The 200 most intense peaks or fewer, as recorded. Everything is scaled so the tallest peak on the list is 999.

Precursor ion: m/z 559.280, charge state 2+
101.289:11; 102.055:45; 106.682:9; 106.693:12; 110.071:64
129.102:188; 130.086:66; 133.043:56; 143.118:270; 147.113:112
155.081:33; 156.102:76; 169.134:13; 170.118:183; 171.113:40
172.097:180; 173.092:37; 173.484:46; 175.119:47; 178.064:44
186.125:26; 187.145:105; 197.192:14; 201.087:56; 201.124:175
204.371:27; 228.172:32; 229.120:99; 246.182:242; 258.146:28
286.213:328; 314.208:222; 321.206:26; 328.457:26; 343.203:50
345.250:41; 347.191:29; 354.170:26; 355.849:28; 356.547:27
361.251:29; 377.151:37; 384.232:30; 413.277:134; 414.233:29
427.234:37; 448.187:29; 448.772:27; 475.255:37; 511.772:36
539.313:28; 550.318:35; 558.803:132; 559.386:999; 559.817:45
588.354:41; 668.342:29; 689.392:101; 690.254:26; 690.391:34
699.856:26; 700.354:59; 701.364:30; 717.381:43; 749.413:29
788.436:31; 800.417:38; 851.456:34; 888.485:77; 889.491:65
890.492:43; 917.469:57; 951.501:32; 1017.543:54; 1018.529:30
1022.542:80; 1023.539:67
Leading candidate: AEEAEAQK[+86.0368]R
Conf.: 40%
Measured neutral mass: 1116.545 Da
Interpreted peaks:
175.12	y1
588.35	y4
717.38	y5
788.44	y6
917.47	y7
201.09	b2
700.35	y5-NH3
173.09	a2
102.06	imm. E

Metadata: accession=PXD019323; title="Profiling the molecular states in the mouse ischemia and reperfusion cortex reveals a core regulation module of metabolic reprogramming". The sample originates from Mus musculus. The sample was digested using trypsin. Instrument and fragmentation method: Q Exactive Plus, HCD.